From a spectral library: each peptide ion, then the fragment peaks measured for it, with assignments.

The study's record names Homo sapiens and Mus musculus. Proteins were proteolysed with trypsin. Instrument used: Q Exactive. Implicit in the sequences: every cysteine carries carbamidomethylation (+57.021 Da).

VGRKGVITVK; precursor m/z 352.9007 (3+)
74.061	10	y1++
77.172	4	?
84.045	9	?
84.081	97	immonium K-NH3
85.065	5	?
85.101	18	?
86.097	84	immonium L/I
97.505	9	?
101.107	5	immonium K
102.055	6	?
104.982	4	?
105.034	7	?
110.071	20	?
120.080	15	?
123.044	15	?
129.102	100	a2
130.086	54	y1-NH3
133.985	11	?
134.993	19	?
136.076	4	?
143.118	5	?
147.112	66	y1
173.128	14	?
175.118	19	?
180.763	4	?
182.907	6	?
185.164	5	?
197.011	7	?
197.128	5	?
205.915	7	?
208.922	4	?
213.268	4	?
215.022	6	?
217.133	5	?
219.132	4	?
226.934	6	?
227.049	6	?
228.169	6	y2-H2O
230.661	4	y4++
239.161	10	?
240.144	5	?
240.654	7	b5-H2O++
242.965	5	?
244.166	5	?
244.987	4	?
246.181	24	y2
268.959	7	?
274.978	7	?
275.144	6	?
276.977	7	?
285.196	35	?
286.196	4	?
292.205	6	?
299.194	12	b6++
301.036	5	?
319.048	7	?
328.980	4	?
330.960	9	?
330.997	15	?
333.721	5	?
334.966	4	?
335.025	9	?
335.061	7	?
335.719	9	?
341.739	40	?
342.728	6	?
344.673	4	?
346.990	8	?
347.226	29	y3
349.717	6	?
355.737	13	b7++
370.052	4	?
372.861	4	?
383.257	15	?
385.260	5	?
392.262	18	?
397.255	11	b8-H2O++
406.259	14	b8++
409.167	7	?
413.073	5	?
427.177	10	?
429.109	4	?
441.293	6	b4
441.797	8	y8-H2O++
442.296	10	y4-H2O
460.312	12	y4
470.314	9	?
478.263	5	?
479.313	92	y9++
498.314	10	b5
569.391	8	a6
597.387	20	b6
611.395	8	?
680.412	4	?
694.436	5	?
698.429	5	?
712.443	6	?
767.498	6	?
783.514	7	a8
811.508	12	b8
Posterior probability: 99%